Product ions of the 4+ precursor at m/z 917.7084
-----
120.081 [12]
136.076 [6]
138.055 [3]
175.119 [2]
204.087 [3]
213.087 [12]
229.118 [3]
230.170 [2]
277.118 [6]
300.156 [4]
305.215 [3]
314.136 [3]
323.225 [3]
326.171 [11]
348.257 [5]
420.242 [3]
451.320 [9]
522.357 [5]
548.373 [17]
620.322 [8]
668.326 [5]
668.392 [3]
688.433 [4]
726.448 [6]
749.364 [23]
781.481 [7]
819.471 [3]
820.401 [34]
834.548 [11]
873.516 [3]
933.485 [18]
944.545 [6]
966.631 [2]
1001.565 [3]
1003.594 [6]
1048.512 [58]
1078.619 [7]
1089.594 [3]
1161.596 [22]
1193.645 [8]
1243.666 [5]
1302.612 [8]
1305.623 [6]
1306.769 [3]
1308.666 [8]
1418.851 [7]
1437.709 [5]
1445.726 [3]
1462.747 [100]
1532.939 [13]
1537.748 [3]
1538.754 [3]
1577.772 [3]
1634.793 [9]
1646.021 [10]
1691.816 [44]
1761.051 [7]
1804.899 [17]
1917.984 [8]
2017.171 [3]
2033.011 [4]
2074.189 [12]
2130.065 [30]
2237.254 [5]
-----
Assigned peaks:
- 175.119: y1
- 834.548: y5
- 1078.619: y7
- 1193.645: y8
- 1462.747: y11
- 1577.772: y12
- 1634.793: y13
- 1691.816: y14
- 1804.899: y15
- 1917.984: y16
- 2033.011: y17
- 2130.065: y18
- 420.242: b1
- 620.322: b3
- 749.364: b4
- 820.401: b5
- 933.485: b6
- 1048.512: b7
- 1161.596: b8
- 1308.666: b9
- 1437.709: b10
- 1538.754: b11
- 1445.726: y11-NH3
- 213.087: internal PD
- 229.118: internal LD
- 277.118: internal FE
- 300.156: internal ALD
- 314.136: internal TPD
- 326.171: internal PDL
- 120.081: imm(F)
- 305.215: tag ion
Best candidate: [TMTpro]-DAEEALDIFETPDLIGGDPGDDEDLGGK[TMTpro]R
Confidence in the match: firm
PTMs: a TMTpro tag on the N-terminus and a TMTpro tag on K28
Chemical formula: C145[13C]14H249N35[15N]4O59
Error: +0.3 ppm
Share of listed intensity explained: 72%
Organism: Rattus norvegicus
Neutral mass: 3666.804 Da
Order taken from the database: A2-E3, P19-D21, E23-D24, L25-K28

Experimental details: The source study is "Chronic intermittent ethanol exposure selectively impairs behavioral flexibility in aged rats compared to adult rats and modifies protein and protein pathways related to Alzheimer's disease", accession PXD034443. Sample species: Rattus norvegicus. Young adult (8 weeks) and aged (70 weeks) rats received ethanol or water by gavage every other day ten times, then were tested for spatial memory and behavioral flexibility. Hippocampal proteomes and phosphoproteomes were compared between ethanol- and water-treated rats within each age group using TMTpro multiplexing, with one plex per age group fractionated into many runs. Experimental condition: material: hippocampus; time: aged (70 weeks old at start); tmt mix: ethanol gavage and water gavage rats; fraction: 9. Peptides were produced with trypsin as the protease. Which instrument? Q Exactive HF.